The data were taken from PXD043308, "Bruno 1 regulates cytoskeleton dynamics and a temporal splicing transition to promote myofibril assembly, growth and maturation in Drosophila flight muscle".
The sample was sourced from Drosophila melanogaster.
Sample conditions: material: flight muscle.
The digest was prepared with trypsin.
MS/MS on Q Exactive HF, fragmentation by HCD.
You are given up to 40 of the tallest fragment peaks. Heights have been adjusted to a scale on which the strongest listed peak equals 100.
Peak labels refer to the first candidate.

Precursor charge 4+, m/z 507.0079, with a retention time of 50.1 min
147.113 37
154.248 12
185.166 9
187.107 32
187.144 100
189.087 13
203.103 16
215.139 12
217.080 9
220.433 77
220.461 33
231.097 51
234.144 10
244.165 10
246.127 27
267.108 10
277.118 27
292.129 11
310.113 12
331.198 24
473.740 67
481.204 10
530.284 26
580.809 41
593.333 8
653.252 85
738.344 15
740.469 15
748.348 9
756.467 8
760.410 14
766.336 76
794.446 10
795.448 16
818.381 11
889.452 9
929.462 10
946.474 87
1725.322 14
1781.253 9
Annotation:
| m/z | ion |
|---|---|
| 147.113 | y1 +K |
| 234.144 | y2 +S |
| 760.410 | y6 |
| 889.452 | y7 +E |
| 946.474 | y8 +G |
| 473.740 | y8 2+ |
| 530.284 | y9 2+ +I |
| 580.809 | y10 2+ +T |
| 481.204 | b4 |
| 653.252 | b6 +GD |
| 766.336 | b7 +I |
| 187.107 | a2 |
| 738.344 | a7 |
| 187.144 | internal TI-CO |
| 215.139 | internal TI |
| 267.108 | internal EH |
| 310.113 | internal HGD |
Proposed peptide: DVEHGDIVTIGEC[Carbamidomethyl]RPLSK [0.99]
Elemental formula: C85H141N25O30S
Calculated monoisotopic mass: 2023.9997 Da
Precursor error: +1.4 ppm
Matched intensity: 60%
Bond coverage: 10 of 17
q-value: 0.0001
Observed mass: 2024.002 Da